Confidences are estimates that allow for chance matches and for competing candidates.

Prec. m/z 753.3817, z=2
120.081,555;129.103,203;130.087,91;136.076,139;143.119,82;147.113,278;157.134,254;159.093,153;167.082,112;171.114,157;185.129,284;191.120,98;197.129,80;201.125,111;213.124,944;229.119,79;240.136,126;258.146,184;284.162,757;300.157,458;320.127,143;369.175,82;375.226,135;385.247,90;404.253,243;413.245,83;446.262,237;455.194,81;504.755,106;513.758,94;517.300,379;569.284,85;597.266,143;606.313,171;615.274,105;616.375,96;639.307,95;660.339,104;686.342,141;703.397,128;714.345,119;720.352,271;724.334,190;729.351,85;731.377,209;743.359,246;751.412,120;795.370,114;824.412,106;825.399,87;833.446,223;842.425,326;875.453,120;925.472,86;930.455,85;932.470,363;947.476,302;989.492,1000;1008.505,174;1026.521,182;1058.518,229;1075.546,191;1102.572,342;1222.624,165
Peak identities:
  147.113 y1
  404.253 y4
  833.446 y8
  947.476 y9
  1075.546 y10
  1222.624 y11
  213.124 b2
  284.162 b3
  129.103 y1-H2O
  130.087 y1-NH3
  930.455 y9-NH3
  1058.518 y10-NH3
  185.129 a2
  240.136 SGL-H2O internal
  258.146 SGL internal
  120.081 imm. F
Potential peptides:
- [+42.0106]-AVAFQNVNSESGLK (0.99)
Modified residues: acetylation on the N-terminus | Elemental formula: C65H104N18O23 | Theoretical neutral mass: 1504.7522 Da | Error: -2.2 ppm | Matched intensity: 37% | Backbone bonds with an ion: 7 of 13

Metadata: Proteins were proteolysed with trypsin. Ions fragmented via HCD.